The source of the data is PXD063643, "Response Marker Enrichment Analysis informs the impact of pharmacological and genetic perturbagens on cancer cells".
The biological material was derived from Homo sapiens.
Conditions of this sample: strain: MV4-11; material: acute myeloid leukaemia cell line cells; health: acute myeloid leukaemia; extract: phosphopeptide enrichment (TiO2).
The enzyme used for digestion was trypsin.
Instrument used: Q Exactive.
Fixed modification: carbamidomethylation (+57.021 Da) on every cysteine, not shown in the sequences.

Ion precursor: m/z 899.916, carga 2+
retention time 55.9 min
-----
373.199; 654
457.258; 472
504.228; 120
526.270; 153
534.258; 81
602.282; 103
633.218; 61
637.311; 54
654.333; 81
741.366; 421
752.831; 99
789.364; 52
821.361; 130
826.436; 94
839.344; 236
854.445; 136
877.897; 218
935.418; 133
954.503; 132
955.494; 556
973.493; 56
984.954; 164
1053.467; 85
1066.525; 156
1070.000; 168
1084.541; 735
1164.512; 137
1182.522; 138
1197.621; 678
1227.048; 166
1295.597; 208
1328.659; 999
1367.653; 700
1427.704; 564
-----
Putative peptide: CLVMLETLSQS(ph)PQGR
Certainty: fairly high
Could also be: n/a
Modifications: phosphorylation on S11; Elemental formula: C71H124N21O27PS2; Theoretical neutral mass: 1797.8155 Da; Matched intensity: 64%; Bonds covered: 5 of 14; Protein's organism: Homo sapiens; Order not fixed by the main ion series: C1-M4, T7-L8, S9-S11, P12-R15
Ion assignments:
- 457.258: y4
- 839.344: y7 +SQS(ph)
- 1053.467: y9 +TL
- 1182.522: y10 +E
- 1295.597: y11 +L
- 504.228: b4
- 526.270: y5-H3PO4
- 654.333: y6-H3PO4
- 741.366: y7-H3PO4
- 854.445: y8-H3PO4
- 955.494: y9-H3PO4
- 1084.541: y10-H3PO4
- 1164.512: y10-H2O
- 1197.621: y11-H3PO4
- 1328.659: y12-H3PO4
- 1427.704: y13-H3PO4